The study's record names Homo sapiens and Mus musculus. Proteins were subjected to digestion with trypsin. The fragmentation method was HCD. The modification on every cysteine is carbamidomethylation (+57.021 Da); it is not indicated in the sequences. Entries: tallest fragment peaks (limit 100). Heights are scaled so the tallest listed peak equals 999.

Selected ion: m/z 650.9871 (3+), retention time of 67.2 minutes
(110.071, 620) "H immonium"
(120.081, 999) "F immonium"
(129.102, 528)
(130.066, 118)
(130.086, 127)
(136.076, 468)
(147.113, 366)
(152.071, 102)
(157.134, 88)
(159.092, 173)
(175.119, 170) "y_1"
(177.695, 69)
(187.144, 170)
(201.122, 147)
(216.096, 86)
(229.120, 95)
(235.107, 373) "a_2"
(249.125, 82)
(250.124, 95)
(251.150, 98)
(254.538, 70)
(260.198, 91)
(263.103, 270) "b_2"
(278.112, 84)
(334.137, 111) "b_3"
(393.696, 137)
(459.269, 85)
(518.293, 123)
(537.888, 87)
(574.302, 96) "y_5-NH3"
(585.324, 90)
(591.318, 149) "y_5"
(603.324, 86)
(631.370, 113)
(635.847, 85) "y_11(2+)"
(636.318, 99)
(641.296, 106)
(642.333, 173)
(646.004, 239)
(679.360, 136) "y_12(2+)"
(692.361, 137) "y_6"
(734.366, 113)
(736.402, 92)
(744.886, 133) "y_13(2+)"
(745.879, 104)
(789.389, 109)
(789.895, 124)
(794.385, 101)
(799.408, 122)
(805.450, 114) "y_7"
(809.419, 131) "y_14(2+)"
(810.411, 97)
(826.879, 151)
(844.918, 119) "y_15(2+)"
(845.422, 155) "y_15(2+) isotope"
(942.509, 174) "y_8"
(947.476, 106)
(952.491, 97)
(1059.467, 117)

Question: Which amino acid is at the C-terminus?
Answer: Arginine, written R.

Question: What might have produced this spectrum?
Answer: DFAEMSSQLHLTPFTAR - 0.90

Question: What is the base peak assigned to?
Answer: At m/z 120.081 the ion is F immonium, which denotes the immonium ion of phenylalanine.

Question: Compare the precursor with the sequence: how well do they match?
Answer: Theory gives m/z 650.9841; the error is then +4.6 ppm.

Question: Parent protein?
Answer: Apoptosis regulator Bcl-2 (BCL2, P10415, Homo sapiens), residues 111 to 127; the same sequence is also encoded elsewhere (other genes: 1).

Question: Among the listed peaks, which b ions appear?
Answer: b2 and b3.